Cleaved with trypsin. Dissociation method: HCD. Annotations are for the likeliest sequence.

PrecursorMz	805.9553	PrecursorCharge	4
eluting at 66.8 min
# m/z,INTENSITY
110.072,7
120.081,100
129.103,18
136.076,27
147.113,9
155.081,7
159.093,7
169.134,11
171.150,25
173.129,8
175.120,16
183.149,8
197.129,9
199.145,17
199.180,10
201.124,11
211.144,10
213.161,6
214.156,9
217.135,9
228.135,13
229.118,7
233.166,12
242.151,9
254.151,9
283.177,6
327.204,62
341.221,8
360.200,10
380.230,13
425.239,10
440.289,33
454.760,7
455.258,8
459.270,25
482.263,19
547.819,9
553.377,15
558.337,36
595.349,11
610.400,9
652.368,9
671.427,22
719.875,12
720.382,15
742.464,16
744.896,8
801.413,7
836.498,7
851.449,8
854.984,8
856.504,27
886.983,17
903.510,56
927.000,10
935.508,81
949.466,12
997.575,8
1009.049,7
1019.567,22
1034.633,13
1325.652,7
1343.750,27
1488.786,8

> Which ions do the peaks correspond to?
175.120: y1
360.200: y3
459.270: y4
558.337: y5
671.427: y6
742.464: y7
856.504: y8
1019.567: y9
1343.750: y12
886.983: y16²⁺
935.508: y17²⁺
1009.049: y18²⁺
199.145: b2
327.204: b3
440.289: b4
553.377: b5
610.400: b6
1034.633: b10
854.984: y16-CH4SO²⁺
903.510: y17-CH4SO²⁺
927.000: y17-NH3²⁺
171.150: a2
155.081: internal GP
169.134: internal PV-CO
197.129: internal PV
201.124: internal LD-CO
213.161: internal VL
214.156: internal QI-CO
228.135: internal VQ
229.118: internal LD
242.151: internal QI
254.151: internal GPV
283.177: internal PGK
341.221: internal VQI
380.230: internal PPGK
425.239: internal PVLD
595.349: internal PVLDVA
120.081: Imm-F
136.076: Imm-Y

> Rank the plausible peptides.
VVQIIGPVLDVAFPPGKM(+15.99)PNIYNALVVQGR [high]

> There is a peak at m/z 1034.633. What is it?
m/z 1034.633 represents b10, namely the first 10 residues (VVQIIGPVLD), charge 1+.